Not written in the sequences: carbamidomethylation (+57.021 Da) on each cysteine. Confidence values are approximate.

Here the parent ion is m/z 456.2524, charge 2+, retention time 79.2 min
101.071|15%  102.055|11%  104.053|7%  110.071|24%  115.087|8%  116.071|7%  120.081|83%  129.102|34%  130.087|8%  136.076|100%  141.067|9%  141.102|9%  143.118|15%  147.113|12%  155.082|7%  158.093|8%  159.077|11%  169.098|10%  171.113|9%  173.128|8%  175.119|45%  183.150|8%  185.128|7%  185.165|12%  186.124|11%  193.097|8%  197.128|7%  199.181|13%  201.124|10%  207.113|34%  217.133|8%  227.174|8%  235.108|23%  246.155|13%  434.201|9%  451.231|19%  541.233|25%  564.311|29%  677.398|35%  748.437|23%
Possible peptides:
1. YALLFER, high, 99%
Mods: none; Formula: C44H66N10O11; Monoisotopic mass: 910.4913 Da; Precursor error: -1.1 ppm; Bond coverage: 5 of 6; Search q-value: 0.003; Protein: DNA polymerase III subunit alpha (dnaE, Q1LQD6); Position in protein: 401-407
Annotation: 175.12 y(1) | 451.23 y(3) | 564.31 y(4) | 677.40 y(5) | 748.44 y(6) | 235.11 b(2) | 158.09 y(1)-NH3 | 434.20 y(3)-NH3 | 207.11 a(2) | 185.13 internal-AL | 199.18 internal-LL-CO | 227.17 internal-LL | 102.06 imm E | 120.08 imm F | 136.08 imm Y

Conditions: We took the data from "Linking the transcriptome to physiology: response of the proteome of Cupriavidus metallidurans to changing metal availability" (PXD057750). Sample: Cupriavidus metallidurans CH34. Conditions of this sample: medium: Tris-buffered mineral salt medium with sodium gluconate. Digest: trypsin. Fragmentation: HCD; instrument: Orbitrap Exploris 480.